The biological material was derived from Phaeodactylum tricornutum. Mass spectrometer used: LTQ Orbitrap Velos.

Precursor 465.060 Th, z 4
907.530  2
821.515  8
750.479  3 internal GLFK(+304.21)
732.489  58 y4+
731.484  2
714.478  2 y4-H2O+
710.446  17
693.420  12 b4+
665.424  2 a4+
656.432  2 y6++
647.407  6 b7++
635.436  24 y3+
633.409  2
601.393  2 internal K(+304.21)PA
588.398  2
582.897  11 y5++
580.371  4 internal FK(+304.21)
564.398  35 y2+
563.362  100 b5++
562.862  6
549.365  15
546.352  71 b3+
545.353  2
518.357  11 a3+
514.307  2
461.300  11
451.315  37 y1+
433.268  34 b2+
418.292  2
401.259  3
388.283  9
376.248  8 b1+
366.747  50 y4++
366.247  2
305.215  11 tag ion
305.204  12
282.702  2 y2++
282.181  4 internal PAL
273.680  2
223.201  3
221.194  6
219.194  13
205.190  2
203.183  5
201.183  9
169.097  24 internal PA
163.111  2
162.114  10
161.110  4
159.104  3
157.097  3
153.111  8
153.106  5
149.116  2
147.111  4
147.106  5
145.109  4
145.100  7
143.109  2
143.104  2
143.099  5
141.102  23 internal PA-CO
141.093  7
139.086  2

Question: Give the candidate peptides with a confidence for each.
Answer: (+304.21)-AGLFK(+304.21)PALK(+304.21)
Match confidence: firm, 99%

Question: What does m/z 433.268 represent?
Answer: The ion b2+ gives the peak at m/z 433.268; it corresponds to the first 2 residues (AG), charge 1+.

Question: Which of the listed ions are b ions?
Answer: b1, b2, b3, b4, b5 and b7.